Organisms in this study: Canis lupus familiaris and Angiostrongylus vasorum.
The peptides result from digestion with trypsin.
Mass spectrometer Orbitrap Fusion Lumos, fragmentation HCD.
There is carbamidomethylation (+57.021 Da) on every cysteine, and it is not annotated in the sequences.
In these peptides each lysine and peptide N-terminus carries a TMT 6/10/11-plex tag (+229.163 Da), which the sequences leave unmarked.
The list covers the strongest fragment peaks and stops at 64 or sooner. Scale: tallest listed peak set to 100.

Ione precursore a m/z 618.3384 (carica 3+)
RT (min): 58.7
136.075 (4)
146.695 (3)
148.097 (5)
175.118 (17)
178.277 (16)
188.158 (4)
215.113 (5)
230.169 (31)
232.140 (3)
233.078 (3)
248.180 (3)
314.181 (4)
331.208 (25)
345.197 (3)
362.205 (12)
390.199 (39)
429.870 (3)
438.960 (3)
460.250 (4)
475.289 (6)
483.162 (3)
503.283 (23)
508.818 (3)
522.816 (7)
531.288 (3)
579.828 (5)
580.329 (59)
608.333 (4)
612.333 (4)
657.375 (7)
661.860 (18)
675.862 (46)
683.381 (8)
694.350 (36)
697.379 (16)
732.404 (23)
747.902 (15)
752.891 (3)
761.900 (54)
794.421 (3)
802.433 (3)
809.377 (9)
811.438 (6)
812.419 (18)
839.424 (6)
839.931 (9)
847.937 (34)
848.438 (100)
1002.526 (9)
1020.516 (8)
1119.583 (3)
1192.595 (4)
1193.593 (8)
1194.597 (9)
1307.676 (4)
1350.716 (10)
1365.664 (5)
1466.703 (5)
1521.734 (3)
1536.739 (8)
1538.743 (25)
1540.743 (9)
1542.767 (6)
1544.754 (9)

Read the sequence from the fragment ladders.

Since the precursor at m/z 618.3384 has charge 3+, its neutral mass is 1851.993 Da.

Stepping through the y ions from the C-terminus, beginning from water plus a proton (19.018):
y1 175.118: +156.100 = R
y2 232.140: +57.022 = G
y3 331.208: +99.068 = V
y4 460.250: +129.042 = E
y5 531.288: +71.038 = A
y6 694.350: +163.062 = Y
y7 809.377: +115.027 = D
y(n) 1350.716: +541.339 = a stretch that the mass alone does not identify
What remains between the final y ion and the whole peptide (MH+)? 502.28 = perhaps C(+57.02) + L/I, or S + W, after taking off the terminal +229.16 (order unknown)

The b ladder begins at 1.007 (a proton) and is read from the N-terminus:
b1 390.199: +389.192 = C(+57.02) with the terminal +229.16
b2 503.283: +113.084 = L/I

From these steps alone: CL[541.339]DYAEVGR. Mass does not tell L from I, so L stands for either.

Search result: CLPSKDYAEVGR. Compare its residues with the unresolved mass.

PSK[+229.1629] weighs 541.343, for the gap of 541.339.
Calculated mass 1851.992 Da; observed 1851.993 Da.

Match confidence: high
Marked peaks:
136.08 → imm. Y
175.12 → y1
215.11 → y2-17
230.17 → tag ion
232.14 → y2
314.18 → y3-17
331.21 → y3
362.21 → a1
390.20 → b1
460.25 → y4
475.29 → a2
503.28 → b2
522.82 → b5^2
531.29 → y5
580.33 → b6^2
612.33 → precursor-18^3
657.38 → internal PSKD
661.86 → b7^2
675.86 → y10^2
694.35 → y6
697.38 → b8^2
732.40 → y11^2
752.89 → b9-18^2
761.90 → b9^2
802.43 → b10-18^2
809.38 → y7
811.44 → b10^2
1350.72 → y10